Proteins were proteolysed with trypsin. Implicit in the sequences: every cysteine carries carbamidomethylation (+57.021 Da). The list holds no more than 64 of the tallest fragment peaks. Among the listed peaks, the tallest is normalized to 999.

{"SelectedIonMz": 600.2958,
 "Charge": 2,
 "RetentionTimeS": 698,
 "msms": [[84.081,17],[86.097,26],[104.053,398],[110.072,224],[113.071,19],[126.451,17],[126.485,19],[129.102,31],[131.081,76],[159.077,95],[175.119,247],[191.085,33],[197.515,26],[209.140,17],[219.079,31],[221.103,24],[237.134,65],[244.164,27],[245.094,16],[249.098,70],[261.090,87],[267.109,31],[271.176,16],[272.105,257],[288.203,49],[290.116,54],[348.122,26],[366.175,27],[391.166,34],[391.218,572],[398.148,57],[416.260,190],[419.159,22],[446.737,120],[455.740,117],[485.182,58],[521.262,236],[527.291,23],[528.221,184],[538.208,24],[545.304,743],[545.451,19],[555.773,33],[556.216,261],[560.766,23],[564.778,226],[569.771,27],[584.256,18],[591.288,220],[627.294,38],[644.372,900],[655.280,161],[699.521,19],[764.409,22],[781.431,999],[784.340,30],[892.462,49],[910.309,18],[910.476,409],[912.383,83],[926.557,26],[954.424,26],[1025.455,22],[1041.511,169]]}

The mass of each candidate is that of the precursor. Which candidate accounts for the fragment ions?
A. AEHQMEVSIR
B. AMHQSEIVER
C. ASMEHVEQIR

Option C. The b and y ion matches total 5 for A, 3 for B and 20 for C.

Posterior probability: 0.99
Annotation: y1 175.119; y2 288.203; y3 416.260; y4 545.304; y5 644.372; y6 781.431; y6^2 391.218; y7 910.476; y7^2 455.740; y8 1041.511; y8^2 521.262; y9^2 564.778; b2 159.077; b3 290.116; b4 419.159; b5 556.216; b6 655.280; b7 784.340; b8 912.383; b9 1025.455; y2-17 271.176; y4-18 527.291; y6-17 764.409; y7-18 892.462; y7-18^2 446.737; y9-18^2 555.773; b3-18 272.105; b5-18 538.208; a2 131.081; a4 391.166; a5 528.221; a6 627.294; precursor-18^2 591.288; internal SM-28 191.085; internal HV-28 209.140; internal SM 219.079; internal HV 237.134; internal EH-18 249.098; internal ME 261.090; internal EH 267.109; internal SME 348.122; internal EHV 366.175; internal MEH 398.148; internal SMEH 485.182; Imm-L/I 86.097; Imm-M 104.053; Imm-H 110.072